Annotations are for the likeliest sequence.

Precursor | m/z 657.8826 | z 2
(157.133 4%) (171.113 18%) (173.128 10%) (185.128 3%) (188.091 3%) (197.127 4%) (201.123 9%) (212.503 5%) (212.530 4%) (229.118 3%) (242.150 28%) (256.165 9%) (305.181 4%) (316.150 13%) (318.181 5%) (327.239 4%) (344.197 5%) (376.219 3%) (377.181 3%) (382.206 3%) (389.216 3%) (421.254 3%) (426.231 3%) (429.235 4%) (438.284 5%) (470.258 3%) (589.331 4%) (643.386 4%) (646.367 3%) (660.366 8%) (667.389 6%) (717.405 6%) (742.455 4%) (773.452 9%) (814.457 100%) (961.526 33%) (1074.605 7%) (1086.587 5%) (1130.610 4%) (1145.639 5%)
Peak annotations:
  305.181 y3+ +TGK
  376.219 y4+ +A
  589.331 y7+ +AAA
  660.366 y8+ +A
  773.452 y9+ +L
  201.123 b2+ +SL
  316.150 b3+ +D
  429.235 b4+ +L
  173.128 a2+
Candidate: SLDLLLAAAAATGK
How sure: secure
Modifications: none; Elemental formula: C58H103N15O19; Theoretical neutral mass: 1313.7555 Da; Explained intensity: 18%; Bonds covered: 8 of 13; Protein: Mediator of RNA polymerase II transcription subunit 24 (MED24, O75448); Protein positions: 447-460; Taxon: Homo sapiens; Measured neutral mass: 1313.751 Da

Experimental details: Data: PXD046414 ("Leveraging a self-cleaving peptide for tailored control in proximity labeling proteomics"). Sample origin: Homo sapiens. Sample details: material: cells; extract: streptavidin pull-down of biotinylated proteins. Digestion protease: trypsin. Instrument = Q Exactive HF. The software merged each recognised isotope cluster into one peak at charge 1.